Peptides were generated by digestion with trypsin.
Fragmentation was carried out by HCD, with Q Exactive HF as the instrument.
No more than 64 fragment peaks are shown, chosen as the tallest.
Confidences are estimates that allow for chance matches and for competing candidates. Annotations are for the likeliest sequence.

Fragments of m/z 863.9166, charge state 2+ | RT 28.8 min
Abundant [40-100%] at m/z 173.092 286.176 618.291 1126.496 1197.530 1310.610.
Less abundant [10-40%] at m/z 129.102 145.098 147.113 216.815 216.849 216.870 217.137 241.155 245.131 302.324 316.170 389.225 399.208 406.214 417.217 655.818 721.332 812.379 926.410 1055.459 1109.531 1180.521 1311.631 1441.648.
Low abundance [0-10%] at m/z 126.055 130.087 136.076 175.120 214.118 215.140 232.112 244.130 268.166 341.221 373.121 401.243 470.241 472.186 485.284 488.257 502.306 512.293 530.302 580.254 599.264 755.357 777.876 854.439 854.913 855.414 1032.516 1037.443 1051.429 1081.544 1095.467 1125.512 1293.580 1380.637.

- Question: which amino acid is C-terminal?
  The residue is lysine (K).

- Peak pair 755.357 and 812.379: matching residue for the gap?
  The gap equals 57.022 and corresponds to glycine (G), which has a residue mass of 57.021.

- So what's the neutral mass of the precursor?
  1725.819 Da, which is the difference m/z − 1.00728 multiplied by 2.

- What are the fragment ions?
  - y1, 147.11
- y3, 406.21
- y5, 618.29
- y6, 755.36
- y7, 812.38
- y8, 926.41
- y9, 1055.46
- y10, 1126.50
- y11, 1197.53
- y11++, 599.26
- y12, 1310.61
- y12++, 655.82
- y13, 1441.65
- y13++, 721.33
- y14++, 777.88
- b2, 173.09
- b3, 286.18
- b4, 417.22
- b5, 530.30
- b11, 1109.53
- y1-H2O, 129.10
- y1-NH3, 130.09
- y9-H2O, 1037.44
- y11-NH3, 1180.52
- y12-NH3, 1293.58
- b3-H2O, 268.17
- b4-H2O, 399.21
- b5-H2O, 512.29
- a2, 145.10
- a4, 389.23
- a5, 502.31
- a11, 1081.54
- precursor-H2O++, 854.91
- precursor-NH3++, 855.41
- int LM-CO, 217.14
- int LM, 245.13
- int ALM, 316.17
- int PDC[Carbamidomethyl]V, 472.19

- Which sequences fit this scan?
  TALMLAAENGHPDC[Carbamidomethyl]VK (0.99)